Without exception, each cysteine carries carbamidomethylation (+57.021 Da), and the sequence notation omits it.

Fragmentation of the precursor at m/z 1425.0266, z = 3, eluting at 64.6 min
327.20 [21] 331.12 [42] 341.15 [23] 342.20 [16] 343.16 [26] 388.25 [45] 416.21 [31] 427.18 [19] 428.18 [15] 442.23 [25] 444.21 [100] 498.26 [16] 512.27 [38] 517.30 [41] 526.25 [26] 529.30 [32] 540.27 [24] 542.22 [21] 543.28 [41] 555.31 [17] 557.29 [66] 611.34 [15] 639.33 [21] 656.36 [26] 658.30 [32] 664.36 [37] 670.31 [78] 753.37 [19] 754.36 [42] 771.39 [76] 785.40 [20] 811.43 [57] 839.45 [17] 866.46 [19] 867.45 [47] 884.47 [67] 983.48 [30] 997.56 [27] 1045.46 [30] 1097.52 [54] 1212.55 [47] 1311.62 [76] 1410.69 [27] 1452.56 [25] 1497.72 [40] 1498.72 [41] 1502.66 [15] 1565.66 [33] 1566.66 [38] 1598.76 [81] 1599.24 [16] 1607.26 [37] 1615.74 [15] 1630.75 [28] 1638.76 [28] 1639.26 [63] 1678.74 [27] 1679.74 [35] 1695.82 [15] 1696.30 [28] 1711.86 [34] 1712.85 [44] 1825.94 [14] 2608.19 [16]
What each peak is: 388.25: y3+ | 517.30: y4+ | 664.36: y5+ | 811.43: y6+ | 983.48: y8+ | 1097.52: y9+ | 1212.55: y10+ | 1311.62: y11+ | 1410.69: y12+ | 1497.72: y13+ | 1598.76: y14+ | 1711.86: y15+ | 1638.76: y28++ | 444.21: b4+ | 557.29: b5+ | 656.36: b6+ | 771.39: b7+ | 884.47: b8+ | 997.56: b9+ | 427.18: b4-NH3+ | 540.27: b5-NH3+ | 639.33: b6-NH3+ | 753.37: b7-H2O+ | 754.36: b7-NH3+ | 866.46: b8-H2O+ | 867.45: b8-NH3+ | 416.21: a4+ | 529.30: a5+ | 327.20: int(NLV) | 331.12: int(TDN) | 341.15: int(PQD) | 342.20: int(DII) | 343.16: int(DNL) | 428.18: int(PQDS) | 442.23: int(DNLV) | 542.22: int(PQDSN) | 670.31: int(PQDSNK) | 1498.72: y13+ M+1 | 1639.26: y28++ M+1 | 1712.85: y15+ M+1
Sequence: ITDNLVDIIPQDSNKPYDMM[Oxidation]EIITSVVDNGDFFEIQK
Match probability: 50%
Alternative assignments: ITDNLVDIIPQDSNKPYDM[Oxidation]MEIITSVVDNGDFFEIQK - 50%
Source protein: Carboxyl transferase (Cthe_0699, A3DDA5) | Position in protein: 267-303

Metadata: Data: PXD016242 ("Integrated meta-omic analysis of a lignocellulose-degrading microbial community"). Conditions of this sample: organism: SEM1b microbial consortium (Ruminiclostridium thermocellum, Coprothermobacter proteolyticus, Methanothermobacter thermautotrophicus and others); material: cells from culture; medium: spruce cellulose medium; time: 18 h. Protease used: trypsin. Note that the data were acquired on Q Exactive with HCD fragmentation.